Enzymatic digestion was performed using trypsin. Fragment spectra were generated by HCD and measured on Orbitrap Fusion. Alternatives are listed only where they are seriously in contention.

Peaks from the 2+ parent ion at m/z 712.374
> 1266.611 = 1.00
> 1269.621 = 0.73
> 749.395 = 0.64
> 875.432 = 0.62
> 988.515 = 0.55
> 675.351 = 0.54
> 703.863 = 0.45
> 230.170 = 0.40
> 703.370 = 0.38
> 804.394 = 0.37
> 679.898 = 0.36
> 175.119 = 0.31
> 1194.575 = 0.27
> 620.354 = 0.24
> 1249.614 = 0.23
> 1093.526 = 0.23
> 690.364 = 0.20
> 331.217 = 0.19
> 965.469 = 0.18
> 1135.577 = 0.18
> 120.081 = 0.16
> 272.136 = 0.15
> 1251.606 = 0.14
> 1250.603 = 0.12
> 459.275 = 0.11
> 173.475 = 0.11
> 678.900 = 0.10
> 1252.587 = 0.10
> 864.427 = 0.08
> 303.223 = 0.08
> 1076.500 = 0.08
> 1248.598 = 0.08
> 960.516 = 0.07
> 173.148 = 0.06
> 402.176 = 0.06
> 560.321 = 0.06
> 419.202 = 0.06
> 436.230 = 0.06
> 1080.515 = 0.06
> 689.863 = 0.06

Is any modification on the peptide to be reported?
Yes, the following: a TMT 6/10/11-plex tag on the N-terminus.

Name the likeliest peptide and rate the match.
(+229.16)-TQTDEALFNR
Certainty: 0.99
Runners-up: -

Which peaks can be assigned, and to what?
m/z 120.081: immonium F
m/z 175.119: y1
m/z 230.170: tag ion
m/z 272.136: y2-NH3
m/z 303.223: a1
m/z 331.217: b1
m/z 419.202: y3-NH3
m/z 436.230: y3
m/z 459.275: b2
m/z 560.321: b3
m/z 620.354: y5
m/z 675.351: b4
m/z 703.370: precursor-H2O++
m/z 703.863: precursor-NH3++
m/z 749.395: y6
m/z 804.394: b5
m/z 864.427: y7
m/z 875.432: b6
m/z 960.516: a7
m/z 965.469: y8
m/z 988.515: b7
m/z 1076.500: y9-NH3
m/z 1093.526: y9
m/z 1135.577: b8
m/z 1249.614: b9